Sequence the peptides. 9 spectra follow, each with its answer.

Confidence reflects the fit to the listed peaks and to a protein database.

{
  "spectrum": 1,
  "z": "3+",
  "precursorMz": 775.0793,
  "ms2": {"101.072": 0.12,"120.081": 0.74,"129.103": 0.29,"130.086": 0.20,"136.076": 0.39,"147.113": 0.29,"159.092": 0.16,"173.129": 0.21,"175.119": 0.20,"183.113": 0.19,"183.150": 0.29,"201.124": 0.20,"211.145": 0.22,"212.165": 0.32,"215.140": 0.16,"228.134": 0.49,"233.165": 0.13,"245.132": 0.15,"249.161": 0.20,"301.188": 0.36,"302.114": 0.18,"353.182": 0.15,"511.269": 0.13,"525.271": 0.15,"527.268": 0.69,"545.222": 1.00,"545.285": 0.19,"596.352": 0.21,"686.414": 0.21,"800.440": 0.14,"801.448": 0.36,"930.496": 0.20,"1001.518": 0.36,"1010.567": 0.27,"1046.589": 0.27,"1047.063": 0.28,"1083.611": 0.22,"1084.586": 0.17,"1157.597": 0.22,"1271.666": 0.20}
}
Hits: {"ISEGAFSTIFLGVAEDGAQVAIK": "good, 90%"}
Bond coverage: 7 of 22 | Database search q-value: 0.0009 | Protein's organism: Trypanosoma brucei | Order taken from the database: I1-S2, E3-L11, G12-V13, G17-I22
Peak identities:
immonium F	120.08
internal GVA	228.13
y8	801.45
y10	1001.52
y1-H2O	129.10
y1	147.11
y12	1157.60
a2	173.13
y7	686.41
y9	930.50
y1-NH3	130.09
b2	201.12
b2-H2O	183.11
immonium Q	101.07

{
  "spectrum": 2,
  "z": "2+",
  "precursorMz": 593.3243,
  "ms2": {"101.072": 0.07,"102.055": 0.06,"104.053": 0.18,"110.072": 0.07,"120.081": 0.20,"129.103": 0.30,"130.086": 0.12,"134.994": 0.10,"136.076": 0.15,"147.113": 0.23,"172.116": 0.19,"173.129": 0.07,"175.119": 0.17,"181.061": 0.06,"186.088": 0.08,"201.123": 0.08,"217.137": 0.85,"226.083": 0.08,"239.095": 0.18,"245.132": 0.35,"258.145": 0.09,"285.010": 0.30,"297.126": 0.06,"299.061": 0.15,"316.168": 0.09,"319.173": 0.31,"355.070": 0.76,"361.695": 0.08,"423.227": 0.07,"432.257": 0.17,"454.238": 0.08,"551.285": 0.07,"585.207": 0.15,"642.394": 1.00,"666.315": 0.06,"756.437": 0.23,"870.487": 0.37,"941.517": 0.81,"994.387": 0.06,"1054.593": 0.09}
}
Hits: {"MLANNPIIGSR": "firm, 99%"}
Bond coverage: 8 of 10 | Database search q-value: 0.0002 | Protein's organism: Trypanosoma brucei | Order taken from the database: P6-I7, G9-S10
Peak identities:
y6	642.39
a2	217.14
y9	941.52
y8	870.49
b2	245.13
y3	319.17
y7	756.44
immonium M	104.05
y1	175.12
y4	432.26
b3	316.17
internal IGS	258.15
y10	1054.59
internal AN	186.09

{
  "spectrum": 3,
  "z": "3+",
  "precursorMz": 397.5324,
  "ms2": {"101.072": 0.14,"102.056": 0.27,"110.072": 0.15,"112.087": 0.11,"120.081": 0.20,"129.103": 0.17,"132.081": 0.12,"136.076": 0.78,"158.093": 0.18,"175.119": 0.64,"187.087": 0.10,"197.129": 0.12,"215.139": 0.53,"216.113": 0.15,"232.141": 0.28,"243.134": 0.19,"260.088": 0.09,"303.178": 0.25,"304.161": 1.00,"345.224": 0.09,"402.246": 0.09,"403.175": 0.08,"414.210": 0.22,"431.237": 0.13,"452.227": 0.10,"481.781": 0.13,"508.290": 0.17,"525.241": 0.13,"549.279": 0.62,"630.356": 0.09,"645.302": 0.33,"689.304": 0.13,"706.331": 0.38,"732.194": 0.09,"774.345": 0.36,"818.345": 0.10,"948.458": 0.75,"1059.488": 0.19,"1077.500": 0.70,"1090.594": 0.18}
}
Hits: {"LELEMRDER": "firm, 99%"}
Bond coverage: 5 of 8 | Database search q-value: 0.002 | Protein's organism: Trypanosoma brucei | Order taken from the database: L3-E4, M5-D7
Peak identities:
y2	304.16
y7	948.46
y8	1077.50
y1	175.12
a2	215.14
y5	706.33
immonium E	102.06
b2	243.13
y8-H2O	1059.49
y1-NH3	158.09
y5-NH3	689.30
immonium R-NH3	112.09
y6-NH3	818.35
internal MRD	403.18

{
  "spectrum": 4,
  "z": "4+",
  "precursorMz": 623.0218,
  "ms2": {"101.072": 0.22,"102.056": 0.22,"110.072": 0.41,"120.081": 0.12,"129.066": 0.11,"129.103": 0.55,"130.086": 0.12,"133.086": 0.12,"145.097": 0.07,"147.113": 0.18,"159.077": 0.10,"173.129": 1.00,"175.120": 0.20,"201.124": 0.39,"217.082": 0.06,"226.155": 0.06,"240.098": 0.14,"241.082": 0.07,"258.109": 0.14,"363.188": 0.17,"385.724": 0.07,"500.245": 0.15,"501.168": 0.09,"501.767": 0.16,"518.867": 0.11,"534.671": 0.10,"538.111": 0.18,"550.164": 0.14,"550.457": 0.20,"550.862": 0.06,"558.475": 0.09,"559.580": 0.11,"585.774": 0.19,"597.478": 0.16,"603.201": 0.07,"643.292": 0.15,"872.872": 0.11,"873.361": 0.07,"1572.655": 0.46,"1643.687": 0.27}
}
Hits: {"TVASEQETAGDDDGRGGEVDHSEK": "good, 90%"}
Bond coverage: 9 of 23 | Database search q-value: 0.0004 | Protein's organism: Trypanosoma brucei | Order taken from the database: T1-V2, A3-E7, G10-D12, G14-D20, S22-E23
Peak identities:
a2	173.13
y1-H2O	129.10
y15	1572.66
immonium H	110.07
b2	201.12
y16	1643.69
immonium Q	101.07
immonium E	102.06
y11++	585.77
y1	147.11
y3	363.19
y12++	643.29
y4	500.25
internal EQ	258.11
internal EQ-H2O	240.10
y1-NH3	130.09
internal AG	129.07
y17++	872.87
internal AS	159.08
internal SE	217.08

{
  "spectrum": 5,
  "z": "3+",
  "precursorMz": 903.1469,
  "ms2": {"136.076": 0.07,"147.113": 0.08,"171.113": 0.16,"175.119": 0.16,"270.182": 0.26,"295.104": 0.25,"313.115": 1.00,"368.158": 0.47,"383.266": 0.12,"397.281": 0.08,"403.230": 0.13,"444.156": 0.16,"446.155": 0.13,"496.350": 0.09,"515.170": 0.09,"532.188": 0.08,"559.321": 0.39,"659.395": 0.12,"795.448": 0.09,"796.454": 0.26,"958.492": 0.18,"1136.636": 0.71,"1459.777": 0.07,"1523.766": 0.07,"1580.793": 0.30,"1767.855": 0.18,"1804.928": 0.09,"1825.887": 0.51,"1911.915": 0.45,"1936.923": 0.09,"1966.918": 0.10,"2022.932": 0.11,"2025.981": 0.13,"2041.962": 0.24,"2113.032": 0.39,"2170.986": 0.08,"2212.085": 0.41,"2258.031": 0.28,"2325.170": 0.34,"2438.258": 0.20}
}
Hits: {"VAVILVSAQHDDGVSNETIREDLVK": "good, 90%"}
Bond coverage: 8 of 24 | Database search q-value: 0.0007 | Protein's organism: Trypanosoma brucei | Order taken from the database: V1-A2, A8-D12, G13-V24
Peak identities:
y20	2212.09
y19	2113.03
y21	2325.17
b3	270.18
y22	2438.26
b2	171.11
y18	2025.98
b4	383.27
b5	496.35
y17-H2O	1936.92
internal AVIL	397.28
y1	147.11
y13	1459.78

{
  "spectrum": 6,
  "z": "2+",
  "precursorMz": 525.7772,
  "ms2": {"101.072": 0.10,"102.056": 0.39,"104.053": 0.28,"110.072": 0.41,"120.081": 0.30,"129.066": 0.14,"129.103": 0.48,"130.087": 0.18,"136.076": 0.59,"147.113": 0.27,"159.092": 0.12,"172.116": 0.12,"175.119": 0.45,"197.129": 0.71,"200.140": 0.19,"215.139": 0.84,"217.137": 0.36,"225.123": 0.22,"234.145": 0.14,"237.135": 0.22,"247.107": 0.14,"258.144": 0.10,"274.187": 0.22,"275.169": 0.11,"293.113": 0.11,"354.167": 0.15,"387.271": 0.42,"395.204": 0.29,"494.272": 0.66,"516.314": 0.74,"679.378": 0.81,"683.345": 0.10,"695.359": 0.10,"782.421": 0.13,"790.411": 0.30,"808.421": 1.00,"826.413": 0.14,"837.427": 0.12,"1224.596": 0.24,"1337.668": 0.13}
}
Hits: {"EIEYEIVR": "firm, 99%"}
Bond coverage: 6 of 7 | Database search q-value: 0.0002 | Protein's organism: Trypanosoma brucei | Order taken from the database: E1-I2
Peak identities:
y6	808.42
a2	215.14
y5	679.38
y4	516.31
immonium Y	136.08
y1	175.12
y3	387.27
a1	102.06
y6-H2O	790.41
y2	274.19
b2-H2O	225.12
b3-H2O	354.17
internal EY	293.11

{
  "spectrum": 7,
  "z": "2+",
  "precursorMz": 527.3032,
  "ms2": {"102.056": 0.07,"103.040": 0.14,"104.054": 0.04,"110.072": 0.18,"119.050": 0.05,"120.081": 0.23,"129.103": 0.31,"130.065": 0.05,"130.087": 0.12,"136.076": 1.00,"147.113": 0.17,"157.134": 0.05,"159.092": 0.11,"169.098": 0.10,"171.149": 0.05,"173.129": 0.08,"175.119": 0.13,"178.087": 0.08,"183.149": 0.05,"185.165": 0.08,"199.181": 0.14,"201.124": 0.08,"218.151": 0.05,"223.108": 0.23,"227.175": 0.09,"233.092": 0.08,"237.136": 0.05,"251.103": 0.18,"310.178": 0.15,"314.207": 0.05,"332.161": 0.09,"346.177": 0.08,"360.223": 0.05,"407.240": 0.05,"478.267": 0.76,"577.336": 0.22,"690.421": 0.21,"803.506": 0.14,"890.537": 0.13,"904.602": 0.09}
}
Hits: {"YSIIVPAYK": "firm, 99%"}
Bond coverage: 7 of 8 | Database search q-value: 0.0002 | Protein's organism: Trypanosoma brucei | Order taken from the database: P6-A7
Peak identities:
immonium Y	136.08
y4	478.27
y1-H2O	129.10
a2	223.11
y5	577.34
y6	690.42
b2	251.10
y1	147.11
y2	310.18
y7	803.51
internal II-CO	199.18
y8	890.54
y1-NH3	130.09
internal PA	169.10
internal PAY	332.16
internal II	227.18
b3-H2O	346.18
internal SI	201.12
internal SI-CO	173.13
b2-H2O	233.09
internal SII	314.21

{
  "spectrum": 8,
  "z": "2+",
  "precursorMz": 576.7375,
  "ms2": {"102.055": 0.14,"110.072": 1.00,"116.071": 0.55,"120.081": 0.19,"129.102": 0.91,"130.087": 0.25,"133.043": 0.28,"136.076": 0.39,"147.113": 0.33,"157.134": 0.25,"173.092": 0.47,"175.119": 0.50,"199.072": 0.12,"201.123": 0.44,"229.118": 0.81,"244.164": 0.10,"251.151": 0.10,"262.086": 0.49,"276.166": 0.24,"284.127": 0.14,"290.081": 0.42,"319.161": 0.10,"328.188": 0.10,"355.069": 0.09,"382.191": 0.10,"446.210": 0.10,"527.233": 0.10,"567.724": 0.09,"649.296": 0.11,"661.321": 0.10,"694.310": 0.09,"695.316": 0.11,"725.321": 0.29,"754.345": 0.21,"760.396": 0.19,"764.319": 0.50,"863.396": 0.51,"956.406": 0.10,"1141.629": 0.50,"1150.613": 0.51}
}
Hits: {"C[+57.0215]EVDAMQGDK": "firm, 99%"}
Bond coverage: 5 of 9 | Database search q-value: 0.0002 | Protein's organism: Trypanosoma brucei | Order taken from the database: C1-E2, A5-Q7, G8-D9
Peak identities:
y1-H2O	129.10
y8	863.40
y7	764.32
a2	262.09
b2	290.08
y1	147.11
a1	133.04
y1-NH3	130.09
immonium E	102.06
y6	649.30
y3	319.16

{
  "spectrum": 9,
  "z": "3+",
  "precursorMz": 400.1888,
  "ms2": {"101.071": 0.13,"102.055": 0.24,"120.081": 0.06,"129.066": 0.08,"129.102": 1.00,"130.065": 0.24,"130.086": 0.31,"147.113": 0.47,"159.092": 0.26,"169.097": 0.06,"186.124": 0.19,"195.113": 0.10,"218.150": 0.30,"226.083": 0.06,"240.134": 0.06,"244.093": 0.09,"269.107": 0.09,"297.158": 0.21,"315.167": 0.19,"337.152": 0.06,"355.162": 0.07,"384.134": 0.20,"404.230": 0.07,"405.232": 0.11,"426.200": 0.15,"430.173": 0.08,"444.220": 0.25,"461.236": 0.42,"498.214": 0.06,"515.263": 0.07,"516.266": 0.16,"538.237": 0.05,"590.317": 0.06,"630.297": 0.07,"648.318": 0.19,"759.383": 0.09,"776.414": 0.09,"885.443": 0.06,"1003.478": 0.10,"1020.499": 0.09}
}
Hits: {"MHDPQNETVK": "good, 90%"}
Bond coverage: 4 of 9 | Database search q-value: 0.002 | Protein's organism: Trypanosoma brucei | Order taken from the database: M1-H2, P4-Q5, N6-V9
Peak identities:
y1-H2O	129.10
y1	147.11
y1-NH3	130.09
immonium E	102.06
b3	384.13
immonium Q	101.07
b2	269.11
y5	590.32

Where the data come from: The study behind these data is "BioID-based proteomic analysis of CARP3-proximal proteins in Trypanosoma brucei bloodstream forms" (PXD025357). Sample species: Trypanosoma brucei. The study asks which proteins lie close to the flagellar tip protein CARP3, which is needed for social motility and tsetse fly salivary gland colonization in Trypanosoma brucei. Protease: trypsin. Run on Q Exactive. Peaks come from MaxQuant's processed lists, in which most multiply charged fragments are given as 1+.